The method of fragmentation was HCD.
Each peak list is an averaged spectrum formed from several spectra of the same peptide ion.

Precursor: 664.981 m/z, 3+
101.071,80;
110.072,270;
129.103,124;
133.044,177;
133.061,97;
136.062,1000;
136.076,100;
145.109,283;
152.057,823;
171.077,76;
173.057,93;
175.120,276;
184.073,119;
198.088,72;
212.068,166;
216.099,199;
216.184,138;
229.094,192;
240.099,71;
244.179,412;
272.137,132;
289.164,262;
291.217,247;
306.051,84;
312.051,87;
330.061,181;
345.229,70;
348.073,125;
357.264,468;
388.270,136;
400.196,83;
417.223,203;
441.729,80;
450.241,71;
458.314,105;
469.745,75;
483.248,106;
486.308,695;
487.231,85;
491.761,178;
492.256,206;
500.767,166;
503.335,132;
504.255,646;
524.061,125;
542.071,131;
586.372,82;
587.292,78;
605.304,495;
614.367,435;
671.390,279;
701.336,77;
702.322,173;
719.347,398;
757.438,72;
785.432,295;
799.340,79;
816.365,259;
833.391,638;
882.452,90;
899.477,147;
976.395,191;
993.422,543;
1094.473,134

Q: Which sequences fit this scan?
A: (itraq4)-VIEQGNNTC(cam)NNTSQNR (confident, 99%)

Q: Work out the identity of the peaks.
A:
- b3, 486.308
- y4, 504.255
- y7, 833.391
- y8, 993.422
- y5, 605.304
- b2, 357.264
- b4, 614.367
- b1, 244.179
- y6, 719.347
- b6, 785.432
- whole tag, 145.109
- b5, 671.390
- y1, 175.120
- y2, 289.164
- y7-NH3, 816.365
- y3, 417.223
- internal-NT, 216.099
- internal-NN, 229.094
- y8-NH3, 976.395
- imm(C(cam)), 133.044
- y6-NH3, 702.322
- b7, 899.477
- a1, 216.184
- y9, 1094.473
- y2-NH3, 272.137
- a3, 458.314
- b7-NH3, 882.452
- y4-NH3, 487.231
- y3-NH3, 400.196
- a4, 586.372
- imm(Q), 101.071
- y5-H2O, 587.292
- y6-H2O, 701.336
- internal-NT-H2O, 198.088
- a6, 757.438

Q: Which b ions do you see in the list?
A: b1, b2, b3, b4, b5, b6 and b7.

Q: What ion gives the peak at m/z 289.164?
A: m/z 289.164 is assigned as y2, that is, the last 2 residues (NR), charge 1+.

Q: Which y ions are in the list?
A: y1, y2, y3, y4, y5, y6, y7, y8 and y9.